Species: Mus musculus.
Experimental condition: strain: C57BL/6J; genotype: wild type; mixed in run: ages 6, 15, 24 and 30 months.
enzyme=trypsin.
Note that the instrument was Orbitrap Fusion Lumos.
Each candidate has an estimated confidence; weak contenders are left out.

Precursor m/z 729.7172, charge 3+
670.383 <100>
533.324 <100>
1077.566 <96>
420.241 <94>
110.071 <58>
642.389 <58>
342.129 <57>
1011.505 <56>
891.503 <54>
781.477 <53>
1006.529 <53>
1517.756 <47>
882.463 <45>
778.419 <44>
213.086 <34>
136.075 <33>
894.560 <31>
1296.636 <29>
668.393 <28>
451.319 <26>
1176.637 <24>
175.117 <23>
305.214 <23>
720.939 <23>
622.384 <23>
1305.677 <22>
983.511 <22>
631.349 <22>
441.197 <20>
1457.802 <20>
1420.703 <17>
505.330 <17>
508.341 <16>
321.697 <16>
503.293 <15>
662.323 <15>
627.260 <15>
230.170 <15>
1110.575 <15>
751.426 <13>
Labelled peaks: 670.383 b(3), 533.324 b(2), 1077.566 y(9), 420.241 b(1), 110.071 H immonium, 642.389 a(3), 342.129 int PDE, 1011.505 b(6), 891.503 y(7), 1006.529 y(8), 1517.756 y(13), 882.463 b(5), 778.419 y(6), 213.086 int PD, 1296.636 b(9), 1176.637 y(10), 175.117 y(1), 305.214 cleaved tag, 1305.677 y(11), 983.511 a(6), 631.349 y(5), 441.197 int PDEV, 1420.703 y(12), 505.330 a(2), 503.293 y(4), 627.260 int PDEVAD, 1110.575 b(7)
ID: (tmtpro)-DLHPDEVADLFQVTQR, 0.99
Modifications: a TMTpro tag on the N-terminus
Molecular formula: C90[13C]7H152N24[15N]2O31
Precursor error: +0.2 ppm
Share of listed intensity explained: 79%
Bond coverage: 13 of 15
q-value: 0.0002
Taxon: Mus musculus
Observed mass: 2186.130 Da